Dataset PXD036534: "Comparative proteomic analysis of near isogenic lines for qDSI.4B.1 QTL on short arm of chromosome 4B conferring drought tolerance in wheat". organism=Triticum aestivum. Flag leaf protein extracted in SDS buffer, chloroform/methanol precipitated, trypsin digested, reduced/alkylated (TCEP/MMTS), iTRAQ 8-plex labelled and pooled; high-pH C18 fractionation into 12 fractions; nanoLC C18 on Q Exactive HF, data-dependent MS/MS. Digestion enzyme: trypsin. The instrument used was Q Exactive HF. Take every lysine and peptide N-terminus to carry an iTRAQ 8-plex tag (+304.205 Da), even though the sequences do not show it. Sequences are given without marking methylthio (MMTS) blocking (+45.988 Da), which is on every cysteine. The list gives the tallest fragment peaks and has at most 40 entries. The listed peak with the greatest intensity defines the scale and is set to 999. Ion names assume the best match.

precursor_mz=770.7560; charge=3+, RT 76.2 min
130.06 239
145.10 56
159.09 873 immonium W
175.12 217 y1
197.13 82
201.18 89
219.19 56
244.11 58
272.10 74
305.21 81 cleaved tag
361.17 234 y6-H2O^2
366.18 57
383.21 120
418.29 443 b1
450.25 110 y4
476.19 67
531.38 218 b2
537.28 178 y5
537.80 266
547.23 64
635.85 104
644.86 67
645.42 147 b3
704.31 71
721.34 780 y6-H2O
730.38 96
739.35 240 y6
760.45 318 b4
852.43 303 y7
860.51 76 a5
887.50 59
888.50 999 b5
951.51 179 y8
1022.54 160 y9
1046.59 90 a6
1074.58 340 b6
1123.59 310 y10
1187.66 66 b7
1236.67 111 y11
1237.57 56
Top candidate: LLNDQWLTAVLW(ox)SGFAR [highly likely]
Modifications: oxidation on W12; Calculated mass: 2309.2475 Da; Bond coverage: 14 of 16; Measured neutral mass: 2309.246 Da; Order taken from the database: G14-A16